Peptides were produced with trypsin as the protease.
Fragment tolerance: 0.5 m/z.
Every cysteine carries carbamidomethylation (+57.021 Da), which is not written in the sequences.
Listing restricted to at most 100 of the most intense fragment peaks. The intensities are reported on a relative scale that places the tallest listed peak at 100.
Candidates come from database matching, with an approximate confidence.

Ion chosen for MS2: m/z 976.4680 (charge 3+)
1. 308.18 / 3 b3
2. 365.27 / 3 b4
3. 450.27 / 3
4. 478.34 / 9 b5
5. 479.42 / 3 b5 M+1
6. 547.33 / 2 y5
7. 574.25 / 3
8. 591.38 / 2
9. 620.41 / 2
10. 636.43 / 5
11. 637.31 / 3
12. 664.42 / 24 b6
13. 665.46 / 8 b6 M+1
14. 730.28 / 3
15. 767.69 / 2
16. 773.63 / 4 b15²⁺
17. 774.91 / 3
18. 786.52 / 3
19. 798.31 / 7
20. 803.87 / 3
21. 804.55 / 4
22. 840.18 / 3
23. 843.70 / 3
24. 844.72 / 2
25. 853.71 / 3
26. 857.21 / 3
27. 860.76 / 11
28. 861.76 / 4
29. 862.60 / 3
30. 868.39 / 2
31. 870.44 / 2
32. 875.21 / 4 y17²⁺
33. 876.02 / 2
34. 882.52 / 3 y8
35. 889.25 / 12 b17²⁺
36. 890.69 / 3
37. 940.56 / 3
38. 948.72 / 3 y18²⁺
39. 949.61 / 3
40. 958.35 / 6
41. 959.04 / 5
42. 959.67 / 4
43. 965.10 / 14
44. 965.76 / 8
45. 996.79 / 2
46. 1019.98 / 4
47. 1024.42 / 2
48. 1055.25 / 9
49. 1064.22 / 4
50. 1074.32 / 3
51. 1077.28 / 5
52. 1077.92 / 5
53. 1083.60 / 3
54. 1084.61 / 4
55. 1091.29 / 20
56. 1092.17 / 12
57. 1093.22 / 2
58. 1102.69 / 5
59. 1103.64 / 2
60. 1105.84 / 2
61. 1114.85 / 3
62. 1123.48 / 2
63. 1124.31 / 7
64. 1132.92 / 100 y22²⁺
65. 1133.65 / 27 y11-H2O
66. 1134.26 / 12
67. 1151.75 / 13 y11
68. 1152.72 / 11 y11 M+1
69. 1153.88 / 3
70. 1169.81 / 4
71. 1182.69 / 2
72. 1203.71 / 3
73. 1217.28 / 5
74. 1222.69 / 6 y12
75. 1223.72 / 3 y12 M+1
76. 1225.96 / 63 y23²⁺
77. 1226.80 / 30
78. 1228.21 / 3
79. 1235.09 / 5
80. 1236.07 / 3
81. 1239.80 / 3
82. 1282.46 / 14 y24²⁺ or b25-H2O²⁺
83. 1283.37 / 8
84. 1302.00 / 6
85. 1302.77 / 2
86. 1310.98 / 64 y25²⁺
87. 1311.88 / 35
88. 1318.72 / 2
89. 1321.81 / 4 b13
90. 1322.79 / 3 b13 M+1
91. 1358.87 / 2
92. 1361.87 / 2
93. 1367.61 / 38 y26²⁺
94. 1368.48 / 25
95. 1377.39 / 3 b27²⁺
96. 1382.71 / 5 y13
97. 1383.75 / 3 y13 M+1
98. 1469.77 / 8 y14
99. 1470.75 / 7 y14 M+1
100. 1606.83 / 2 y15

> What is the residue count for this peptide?
The peptide has 28 residues.

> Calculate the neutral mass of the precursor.
That works out to 2926.382 Da: (m/z − 1.00728) × 3.

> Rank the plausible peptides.
GHIGLWPEAAFAAHSCAPTATAYSIGDR (confidence 0.99)

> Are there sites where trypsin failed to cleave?
No site was missed.

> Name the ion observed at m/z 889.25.
The peak at m/z 889.25 belongs to b17²⁺, i.e. the first 17 residues (GHIGLWPEAAFAAHSCA), charge 2+.

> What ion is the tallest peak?
Assignment for m/z 1132.92: y22²⁺, i.e. the last 22 residues (PEAAFAAHSCAPTATAYSIGDR), charge 2+.